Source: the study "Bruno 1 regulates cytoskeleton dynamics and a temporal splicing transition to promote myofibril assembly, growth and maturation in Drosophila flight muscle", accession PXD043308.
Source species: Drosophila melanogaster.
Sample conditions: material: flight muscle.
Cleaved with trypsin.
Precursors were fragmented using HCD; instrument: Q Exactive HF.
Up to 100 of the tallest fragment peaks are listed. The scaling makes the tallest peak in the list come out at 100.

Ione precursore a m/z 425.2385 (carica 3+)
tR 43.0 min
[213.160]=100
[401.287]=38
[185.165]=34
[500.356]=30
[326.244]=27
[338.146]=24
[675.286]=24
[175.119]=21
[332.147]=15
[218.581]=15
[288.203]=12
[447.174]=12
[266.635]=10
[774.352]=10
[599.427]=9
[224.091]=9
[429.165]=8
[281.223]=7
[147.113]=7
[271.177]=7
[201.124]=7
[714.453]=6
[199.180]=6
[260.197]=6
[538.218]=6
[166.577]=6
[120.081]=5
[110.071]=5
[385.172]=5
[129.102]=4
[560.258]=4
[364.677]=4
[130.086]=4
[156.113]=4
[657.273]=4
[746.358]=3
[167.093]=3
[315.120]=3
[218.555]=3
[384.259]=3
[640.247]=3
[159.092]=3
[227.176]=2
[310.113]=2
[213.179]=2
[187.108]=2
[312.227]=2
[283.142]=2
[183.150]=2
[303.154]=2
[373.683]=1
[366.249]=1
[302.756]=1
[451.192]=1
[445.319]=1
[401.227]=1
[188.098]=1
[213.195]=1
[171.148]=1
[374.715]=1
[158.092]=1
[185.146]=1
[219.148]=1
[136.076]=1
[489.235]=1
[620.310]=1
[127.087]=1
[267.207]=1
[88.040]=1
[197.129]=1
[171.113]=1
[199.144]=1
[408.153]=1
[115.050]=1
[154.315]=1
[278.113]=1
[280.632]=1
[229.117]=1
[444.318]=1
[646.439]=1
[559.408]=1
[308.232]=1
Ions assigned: 175.12 is y1 +R; 288.20 is y2 +I; 401.29 is y3 +L; 500.36 is y4 +V; 599.43 is y5 +V; 714.45 is y6 +D; 332.15 is b2 +HH[Carbamidomethyl]; 166.58 is b2^2; 447.17 is b3 +D; 224.09 is b3^2; 560.26 is b4 +I; 280.63 is b4^2; 675.29 is b5 +D; 338.15 is b5^2; 774.35 is b6 +V; 158.09 is y1-NH3; 271.18 is y2-NH3; 384.26 is y3-NH3; 429.17 is b3-H2O; 657.27 is b5-H2O; 746.36 is a6; 171.15 is internal VV-CO; 185.17 is internal VL-CO; 199.14 is internal VV; 199.18 is internal LI-CO; 201.12 is internal DI-CO; 213.16 is internal VL; 227.18 is internal LI; 229.12 is internal DI; 310.11 is internal H[Carbamidomethyl]D; 312.23 is internal VVL; 326.24 is internal VLI; 88.04 is imm. D; 110.07 is imm. H
Ranking:
  HH[Carbamidomethyl]DIDVVLIR: 0.30
  [Carbamidomethyl]-HHDIDVVLIR: 0.25
  H[Carbamidomethyl]HDIDVVLIR: 0.20